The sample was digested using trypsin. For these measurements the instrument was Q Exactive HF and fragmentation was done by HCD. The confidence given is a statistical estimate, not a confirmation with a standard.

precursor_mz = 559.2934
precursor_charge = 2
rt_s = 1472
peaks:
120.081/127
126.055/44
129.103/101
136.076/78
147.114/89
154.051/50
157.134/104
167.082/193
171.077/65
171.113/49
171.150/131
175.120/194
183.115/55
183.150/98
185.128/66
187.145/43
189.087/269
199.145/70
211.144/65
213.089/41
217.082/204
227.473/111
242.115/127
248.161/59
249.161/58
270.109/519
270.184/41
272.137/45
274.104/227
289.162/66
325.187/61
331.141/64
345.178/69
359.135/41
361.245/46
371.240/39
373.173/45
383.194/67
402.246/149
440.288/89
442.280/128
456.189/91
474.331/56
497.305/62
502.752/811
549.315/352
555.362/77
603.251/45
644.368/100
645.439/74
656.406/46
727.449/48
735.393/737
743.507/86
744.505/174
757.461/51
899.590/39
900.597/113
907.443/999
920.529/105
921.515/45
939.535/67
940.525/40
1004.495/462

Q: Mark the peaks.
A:
- 120.081: imm F
- 175.120: y1
- 183.150: a2
- 211.144: b2
- 242.115: internal-PD(cam)-CO
- 270.109: internal-PD(cam)
- 272.137: y2-NH3
- 289.162: y2
- 331.141: internal-D(cam)W-CO
- 359.135: internal-D(cam)W
- 383.194: b3
- 402.246: y3
- 456.189: internal-PD(cam)W
- 502.752: y7(2+)
- 549.315: y4
- 735.393: y5
- 907.443: y6
- 1004.495: y7

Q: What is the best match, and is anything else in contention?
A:
#1 IPD(cam)WFLNR (probable)

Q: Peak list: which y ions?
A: y1, y2, y3, y4, y5, y6 and y7.

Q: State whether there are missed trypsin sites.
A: No site was missed.

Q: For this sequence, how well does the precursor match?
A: The calculated value is m/z 559.2931, and the resulting error is +0.6 ppm.

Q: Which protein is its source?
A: Small ribosomal subunit protein uS13 (RPS18, P62269), residues 79 to 86.